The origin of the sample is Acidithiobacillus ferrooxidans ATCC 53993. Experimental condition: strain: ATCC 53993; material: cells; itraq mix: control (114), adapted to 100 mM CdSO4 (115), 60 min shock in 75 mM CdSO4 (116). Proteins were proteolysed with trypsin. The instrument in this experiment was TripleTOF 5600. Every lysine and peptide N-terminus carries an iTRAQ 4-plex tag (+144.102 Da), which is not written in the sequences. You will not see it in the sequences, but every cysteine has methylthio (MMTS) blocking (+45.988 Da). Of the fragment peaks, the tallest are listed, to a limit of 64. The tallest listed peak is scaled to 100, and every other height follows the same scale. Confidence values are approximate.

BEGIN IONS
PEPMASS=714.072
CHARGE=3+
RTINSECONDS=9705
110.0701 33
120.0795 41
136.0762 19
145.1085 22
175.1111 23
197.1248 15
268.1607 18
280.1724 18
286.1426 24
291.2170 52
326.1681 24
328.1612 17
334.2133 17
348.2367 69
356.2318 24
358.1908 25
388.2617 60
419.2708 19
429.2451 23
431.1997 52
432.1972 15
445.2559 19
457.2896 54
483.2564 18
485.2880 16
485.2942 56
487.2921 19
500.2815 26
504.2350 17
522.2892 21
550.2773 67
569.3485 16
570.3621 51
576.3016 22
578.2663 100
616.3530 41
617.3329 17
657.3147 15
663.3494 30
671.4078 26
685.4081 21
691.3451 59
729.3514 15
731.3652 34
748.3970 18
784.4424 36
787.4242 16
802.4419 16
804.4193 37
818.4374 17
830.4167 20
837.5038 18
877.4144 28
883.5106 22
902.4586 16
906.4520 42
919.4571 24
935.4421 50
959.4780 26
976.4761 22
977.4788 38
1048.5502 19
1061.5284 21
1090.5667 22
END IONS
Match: VNVLPLGAAALAGTTFPIDR
How sure: highly likely
PTMs: only the fixed ones
Formula: C95[13C]3H162N25[15N]O27
Bonds covered: 5 of 19
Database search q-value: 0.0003
Protein: Argininosuccinate lyase (argH, A0A2W1KDB3)
Species: Acidithiobacillus ferrooxidans
Neutral mass: 2139.194 Da
Residues the ladder does not order: V1-V3, P5-A12, G13-T14, T15-F16, P17-R20
Peaks accounted for: immonium F (120.0795), whole tag (145.1085), b3 (457.2896), y4-NH3 (483.2564), y4 (500.2815), b4 (570.3621), y6-NH3 (731.3652), y6 (748.3970), y18-NH3^2 (883.5106), y8 (906.4520), y9-H2O (959.4780)